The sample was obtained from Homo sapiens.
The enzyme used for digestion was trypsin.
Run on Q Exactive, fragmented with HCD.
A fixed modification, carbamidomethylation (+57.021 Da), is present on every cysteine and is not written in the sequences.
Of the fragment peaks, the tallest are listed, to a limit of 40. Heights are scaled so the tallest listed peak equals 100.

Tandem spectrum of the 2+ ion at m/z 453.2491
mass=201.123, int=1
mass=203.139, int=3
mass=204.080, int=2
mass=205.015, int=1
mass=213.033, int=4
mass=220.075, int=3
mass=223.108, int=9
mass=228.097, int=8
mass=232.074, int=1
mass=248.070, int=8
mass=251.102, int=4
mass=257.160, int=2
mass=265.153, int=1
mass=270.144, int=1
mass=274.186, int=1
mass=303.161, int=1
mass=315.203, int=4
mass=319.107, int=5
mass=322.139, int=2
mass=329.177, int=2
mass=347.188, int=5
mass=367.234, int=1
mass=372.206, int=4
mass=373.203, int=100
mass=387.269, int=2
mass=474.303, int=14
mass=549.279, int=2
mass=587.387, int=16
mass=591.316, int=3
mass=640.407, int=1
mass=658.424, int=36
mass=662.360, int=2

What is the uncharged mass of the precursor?
Taking the proton mass 1.00728 off the m/z and then multiplying by 2 gives 904.484 Da.

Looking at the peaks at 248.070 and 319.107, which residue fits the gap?
Here the gap is 71.037, a match for alanine (A) with its residue mass of 71.037.

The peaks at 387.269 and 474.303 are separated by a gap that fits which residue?
The two peaks differ by 87.034; this matches serine (S), residue mass 87.032.

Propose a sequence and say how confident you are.
SCALSLVR (confidence 0.99)

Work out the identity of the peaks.
- 274.19: y2
- 387.27: y3
- 474.30: y4
- 587.39: y5
- 658.42: y6
- 248.07: b2
- 319.11: b3
- 257.16: y2-NH3
- 640.41: y6-H2O
- 220.08: a2

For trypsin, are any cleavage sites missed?
Count: 0.

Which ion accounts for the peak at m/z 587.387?
The ion y5 gives the peak at m/z 587.387; it corresponds to the last 5 residues (LSLVR), charge 1+.

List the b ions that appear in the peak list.
b2 and b3.